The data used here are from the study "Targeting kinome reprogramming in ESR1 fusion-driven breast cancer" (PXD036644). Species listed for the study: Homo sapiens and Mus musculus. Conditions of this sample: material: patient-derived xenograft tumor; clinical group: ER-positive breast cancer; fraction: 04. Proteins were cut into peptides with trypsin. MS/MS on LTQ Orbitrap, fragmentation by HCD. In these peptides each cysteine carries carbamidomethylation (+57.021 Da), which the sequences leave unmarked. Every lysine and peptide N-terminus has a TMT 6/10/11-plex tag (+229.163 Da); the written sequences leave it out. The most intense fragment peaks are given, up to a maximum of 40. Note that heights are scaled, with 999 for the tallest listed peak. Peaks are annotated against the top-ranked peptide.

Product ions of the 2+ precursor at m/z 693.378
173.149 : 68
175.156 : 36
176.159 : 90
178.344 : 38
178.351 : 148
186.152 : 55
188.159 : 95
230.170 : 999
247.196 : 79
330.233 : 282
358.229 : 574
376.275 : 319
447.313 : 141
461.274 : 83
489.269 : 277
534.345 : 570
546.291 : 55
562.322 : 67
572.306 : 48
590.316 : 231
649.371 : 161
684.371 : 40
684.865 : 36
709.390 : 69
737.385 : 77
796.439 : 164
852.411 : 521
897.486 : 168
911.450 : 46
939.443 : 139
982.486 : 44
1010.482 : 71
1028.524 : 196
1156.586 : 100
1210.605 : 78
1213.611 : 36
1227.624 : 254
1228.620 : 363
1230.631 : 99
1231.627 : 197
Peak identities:
intact tag 230.170
b1 358.229
y3 534.345
b5 852.411
y1 376.275
a1 330.233
b2 489.269
y7 1028.524
y6 897.486
y2 447.313
b6 939.443
a2 461.274
b7 1010.482
a6 911.450
a7 982.486
prec-H2O++ 684.371
prec-NH3++ 684.865
Possible identities:
* QMFESSAK (good, 95%)
Mods: only the fixed ones
Calculated monoisotopic mass: 1384.7426 Da
Share of listed intensity explained: 63%
Backbone bonds with an ion: 5 of 7
From protein: Inhibitor of carbonic anhydrase (Inhca, Q9DBD0)
Position in protein: 641-648
Taxon: Mus musculus
Termini: one end was not made by the enzyme
Order not shown by the fragments: F3-S5